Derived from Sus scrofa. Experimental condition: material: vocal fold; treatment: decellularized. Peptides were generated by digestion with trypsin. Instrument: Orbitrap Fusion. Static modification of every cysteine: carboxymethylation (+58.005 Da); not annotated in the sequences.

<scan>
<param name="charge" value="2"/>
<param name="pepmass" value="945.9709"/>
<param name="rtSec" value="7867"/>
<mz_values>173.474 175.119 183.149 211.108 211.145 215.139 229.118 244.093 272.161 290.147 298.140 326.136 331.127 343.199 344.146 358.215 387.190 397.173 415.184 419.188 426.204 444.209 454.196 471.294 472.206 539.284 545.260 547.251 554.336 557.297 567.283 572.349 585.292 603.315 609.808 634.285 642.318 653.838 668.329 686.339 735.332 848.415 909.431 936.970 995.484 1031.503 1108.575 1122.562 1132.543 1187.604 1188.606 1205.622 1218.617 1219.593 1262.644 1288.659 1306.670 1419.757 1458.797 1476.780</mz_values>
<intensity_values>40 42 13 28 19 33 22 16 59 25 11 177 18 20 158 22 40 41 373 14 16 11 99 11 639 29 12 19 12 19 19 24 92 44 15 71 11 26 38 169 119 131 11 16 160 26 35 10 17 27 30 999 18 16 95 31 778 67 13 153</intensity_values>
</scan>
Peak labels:
175.119	y1
290.147	y2
419.188	y3
547.251	y4
634.285	y5
735.332	y6
848.415	y7
995.484	y8
1108.575	y9
1205.622	y10
603.315	y10(2+)
1306.670	y11
653.838	y11(2+)
1419.757	y12
1476.780	y13
229.118	b2
344.146	b3
415.184	b4
472.206	b5
585.292	b6
686.339	b7
1187.604	y10-H2O
1188.606	y10-NH3
1288.659	y11-H2O
211.108	b2-H2O
326.136	b3-H2O
397.173	b4-H2O
454.196	b5-H2O
567.283	b6-H2O
668.329	b7-H2O
387.190	a4
444.209	a5
557.297	a6
936.970	prec-H2O(2+)
183.149	int PL-CO
211.145	int PL
215.139	int IT
244.093	int DAG
272.161	int GIT
331.127	int SDAG
343.199	int AGIT
358.215	int PLF
572.349	int PLFLT
Sequence: (fo)-LSDAGITPLFLTSQEDR (prob. 75%) / LS(fo)DAGITPLFLTSQEDR (prob. 15%)
The fragments leave the site open.
Neutral mass: 1889.927 Da